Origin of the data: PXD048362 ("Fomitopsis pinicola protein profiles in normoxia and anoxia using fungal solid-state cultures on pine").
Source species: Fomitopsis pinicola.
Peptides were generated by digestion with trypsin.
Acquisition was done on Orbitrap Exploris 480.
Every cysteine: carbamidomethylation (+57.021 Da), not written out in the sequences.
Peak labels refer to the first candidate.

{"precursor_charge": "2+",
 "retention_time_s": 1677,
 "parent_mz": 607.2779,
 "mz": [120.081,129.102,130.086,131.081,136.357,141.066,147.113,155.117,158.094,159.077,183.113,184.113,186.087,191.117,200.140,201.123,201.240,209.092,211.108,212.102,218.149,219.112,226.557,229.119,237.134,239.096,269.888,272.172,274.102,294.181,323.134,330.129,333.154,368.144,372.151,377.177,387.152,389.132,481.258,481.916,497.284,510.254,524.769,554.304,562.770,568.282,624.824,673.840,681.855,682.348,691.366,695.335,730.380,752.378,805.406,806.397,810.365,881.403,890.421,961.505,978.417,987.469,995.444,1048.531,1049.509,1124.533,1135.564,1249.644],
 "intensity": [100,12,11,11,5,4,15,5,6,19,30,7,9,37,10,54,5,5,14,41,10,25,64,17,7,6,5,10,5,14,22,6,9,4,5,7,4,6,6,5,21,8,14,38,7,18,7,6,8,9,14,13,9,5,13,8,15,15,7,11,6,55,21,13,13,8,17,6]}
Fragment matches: 120.081 imm(F); 129.102 y1-H2O; 130.086 y1-NH3; 147.113 y1; 191.117 a2; 219.112 b2; 294.181 y2; 333.154 b3; 372.151 internal-ANAD; 510.254 y4; 695.335 y6; 810.365 y7; 881.403 y8; 978.417 y9-NH3; 995.444 y9
Top hit: FANADNASEFK (confidence 99%)
Modifications: none | Elemental formula: C53H76N14O19 | Intensity explained: 30% | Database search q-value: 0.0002 | Measured neutral mass: 1212.541 Da
Probable second peptide in the scan: EVEPNLSSGVNHGPGAPR [z=3] - 229.119 b2; 272.172 y2; 497.284 y5; 554.304 y6; 691.366 y7; 805.406 y8; 1048.531 y11; 1135.564 y12